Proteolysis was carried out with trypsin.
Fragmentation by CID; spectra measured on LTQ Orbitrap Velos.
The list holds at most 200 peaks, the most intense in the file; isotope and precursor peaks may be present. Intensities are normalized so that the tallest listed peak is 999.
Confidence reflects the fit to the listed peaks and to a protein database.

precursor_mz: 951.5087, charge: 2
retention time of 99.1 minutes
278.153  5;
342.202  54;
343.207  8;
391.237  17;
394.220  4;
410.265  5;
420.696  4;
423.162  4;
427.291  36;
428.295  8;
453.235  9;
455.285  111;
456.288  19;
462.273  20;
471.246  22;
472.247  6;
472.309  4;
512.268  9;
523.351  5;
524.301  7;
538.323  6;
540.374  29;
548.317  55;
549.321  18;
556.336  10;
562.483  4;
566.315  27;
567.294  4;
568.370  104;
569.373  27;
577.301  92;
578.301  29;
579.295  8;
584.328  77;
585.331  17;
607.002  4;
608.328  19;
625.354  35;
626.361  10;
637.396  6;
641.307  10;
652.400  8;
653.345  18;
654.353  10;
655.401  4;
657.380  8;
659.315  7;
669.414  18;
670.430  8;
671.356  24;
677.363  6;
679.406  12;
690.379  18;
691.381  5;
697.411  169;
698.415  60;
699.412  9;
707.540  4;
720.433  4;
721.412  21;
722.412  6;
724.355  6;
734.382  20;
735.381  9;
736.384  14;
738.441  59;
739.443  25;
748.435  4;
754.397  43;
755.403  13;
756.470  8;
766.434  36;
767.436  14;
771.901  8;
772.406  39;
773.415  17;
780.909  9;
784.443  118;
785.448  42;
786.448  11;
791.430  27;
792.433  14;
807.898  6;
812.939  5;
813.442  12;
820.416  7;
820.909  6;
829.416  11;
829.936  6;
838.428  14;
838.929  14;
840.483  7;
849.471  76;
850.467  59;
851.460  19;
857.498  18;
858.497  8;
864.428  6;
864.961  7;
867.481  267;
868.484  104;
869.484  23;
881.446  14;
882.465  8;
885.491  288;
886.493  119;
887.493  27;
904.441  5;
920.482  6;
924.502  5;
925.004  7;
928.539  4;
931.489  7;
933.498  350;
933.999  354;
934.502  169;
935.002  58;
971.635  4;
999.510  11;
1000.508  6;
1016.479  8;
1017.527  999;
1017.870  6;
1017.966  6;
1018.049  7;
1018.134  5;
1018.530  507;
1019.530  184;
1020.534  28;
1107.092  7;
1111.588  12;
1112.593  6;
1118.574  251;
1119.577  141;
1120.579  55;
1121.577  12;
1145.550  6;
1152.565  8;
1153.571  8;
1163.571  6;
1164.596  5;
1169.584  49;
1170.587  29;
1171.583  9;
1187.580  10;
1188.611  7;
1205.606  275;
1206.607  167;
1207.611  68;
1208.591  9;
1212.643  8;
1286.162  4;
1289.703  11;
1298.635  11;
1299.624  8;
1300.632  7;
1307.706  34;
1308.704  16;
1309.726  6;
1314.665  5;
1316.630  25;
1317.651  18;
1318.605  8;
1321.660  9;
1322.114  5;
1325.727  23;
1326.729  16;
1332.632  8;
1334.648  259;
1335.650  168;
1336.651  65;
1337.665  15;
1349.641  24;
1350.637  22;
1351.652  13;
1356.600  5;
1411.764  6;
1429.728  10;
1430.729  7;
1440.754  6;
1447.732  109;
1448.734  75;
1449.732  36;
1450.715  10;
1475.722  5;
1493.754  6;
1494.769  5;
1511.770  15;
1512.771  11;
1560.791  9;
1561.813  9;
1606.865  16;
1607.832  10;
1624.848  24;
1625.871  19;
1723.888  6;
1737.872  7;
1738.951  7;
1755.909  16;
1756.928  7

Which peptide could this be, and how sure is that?
LIDIIESTPETIDALMK (prob. 99%)

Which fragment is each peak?
278.15 (y2), 342.20 (b3), 343.21 (b3+i), 391.24 (y3), 427.29 (a4), 428.30 (a4+i), 455.29 (b4), 456.29 (b4+i), 462.27 (y4), 471.25 (internal DIIE), 472.25 (internal DIIE+i), 540.37 (a5), 568.37 (b5), 569.37 (b5+i), 577.30 (y5), 578.30 (y5+i), 659.32 (y12-NH3^2), 669.41 (a6), 679.41 (b6-H2O), 690.38 (y6), 691.38 (y6+i), 697.41 (b6), 698.42 (b6+i), 699.41 (b6+2i), 766.43 (b7-H2O), 767.44 (b7-H2O+i), 771.90 (y14-H2O^2), 772.41 (y14-NH3^2), 780.91 (y14^2), 784.44 (b7), 785.45 (b7+i), 786.45 (b7+2i), 791.43 (y7), 792.43 (y7+i), 829.42 (y15-H2O^2), 838.43 (y15^2), 838.93 (y15^2+i), 857.50 (a8), 858.50 (a8+i), 867.48 (b8-H2O), 868.48 (b8-H2O+i), 869.48 (b8-H2O+2i), 885.49 (b8), 886.49 (b8+i), 887.49 (b8+2i), 920.48 (y8), 999.51 (y9-H2O), 1000.51 (y9-H2O+i), 1017.53 (y9), 1111.59 (b10), 1112.59 (b10+i), 1118.57 (y10), 1119.58 (y10+i), 1120.58 (y10+2i), 1121.58 (y10+3i), 1205.61 (y11), 1206.61 (y11+i), 1207.61 (y11+2i), 1212.64 (b11), 1307.71 (b12-H2O), 1308.70 (b12-H2O+i), 1316.63 (y12-H2O), 1325.73 (b12), 1326.73 (b12+i), 1334.65 (y12), 1335.65 (y12+i), 1336.65 (y12+2i), 1337.67 (y12+3i), 1429.73 (y13-H2O), 1430.73 (y13-H2O+i), 1440.75 (b13), 1447.73 (y13), 1448.73 (y13+i), 1449.73 (y13+2i), 1511.77 (b14), 1512.77 (b14+i), 1606.87 (b15-H2O), 1755.91 (b16)

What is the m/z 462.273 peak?
m/z 462.273 represents y4, namely the last 4 residues (ALMK), charge 1+.

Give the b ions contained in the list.
b3, b4, b5, b6, b7, b8, b10, b11, b12, b13, b14 and b16.

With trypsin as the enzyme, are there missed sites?
No missed cleavages.